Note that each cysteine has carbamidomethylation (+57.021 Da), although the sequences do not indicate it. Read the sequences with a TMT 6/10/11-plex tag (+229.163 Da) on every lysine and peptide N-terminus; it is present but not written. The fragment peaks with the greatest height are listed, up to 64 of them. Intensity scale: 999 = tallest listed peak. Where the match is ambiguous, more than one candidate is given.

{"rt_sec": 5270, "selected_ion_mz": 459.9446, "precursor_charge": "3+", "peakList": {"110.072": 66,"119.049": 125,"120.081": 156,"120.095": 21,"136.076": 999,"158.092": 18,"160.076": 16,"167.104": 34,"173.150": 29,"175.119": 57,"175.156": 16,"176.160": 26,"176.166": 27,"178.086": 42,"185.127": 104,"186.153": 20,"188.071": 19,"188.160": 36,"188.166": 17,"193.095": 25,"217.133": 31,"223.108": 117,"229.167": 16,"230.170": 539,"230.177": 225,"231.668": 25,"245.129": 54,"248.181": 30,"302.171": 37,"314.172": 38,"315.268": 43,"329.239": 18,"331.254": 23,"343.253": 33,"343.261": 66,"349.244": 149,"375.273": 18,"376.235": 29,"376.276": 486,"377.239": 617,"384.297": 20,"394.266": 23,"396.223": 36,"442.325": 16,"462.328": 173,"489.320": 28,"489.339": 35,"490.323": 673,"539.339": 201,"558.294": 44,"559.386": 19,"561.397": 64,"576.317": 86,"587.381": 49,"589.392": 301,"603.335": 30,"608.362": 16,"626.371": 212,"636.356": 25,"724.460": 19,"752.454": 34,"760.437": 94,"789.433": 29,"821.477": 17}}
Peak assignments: 376.276: y1+ +K, 539.339: y2+ +Y, 626.371: y3+ +S, 789.433: y4+ +Y, 377.239: b1+ +F, 490.323: b2+ +I, 589.392: b3+ +V, 752.454: b4+ +Y, 608.362: y3-H2O+, 821.477: b5-H2O+, 349.244: a1+, 462.328: a2+, 561.397: a3+, 724.460: a4+, 120.081: Imm-F, 136.076: Imm-Y, 230.170: intact tag
What it could be:
* FIVYSYK (99%)
Modifications: only the fixed ones; Formula: C63[13C]8H106N10[15N]2O15; Calculated monoisotopic mass: 1376.8110 Da; Precursor error: +0.7 ppm; From protein: Glia maturation factor beta (GMFB, P60983); Observed mass: 1376.812 Da

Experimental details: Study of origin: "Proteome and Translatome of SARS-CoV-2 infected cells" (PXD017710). Material from Homo sapiens was analysed. Recorded for this sample: run type: fraction series; material: cells; fraction: 8. Peptides were generated by digestion with trypsin. The fragmentation method was HCD, and the measurements were made on Q Exactive HF.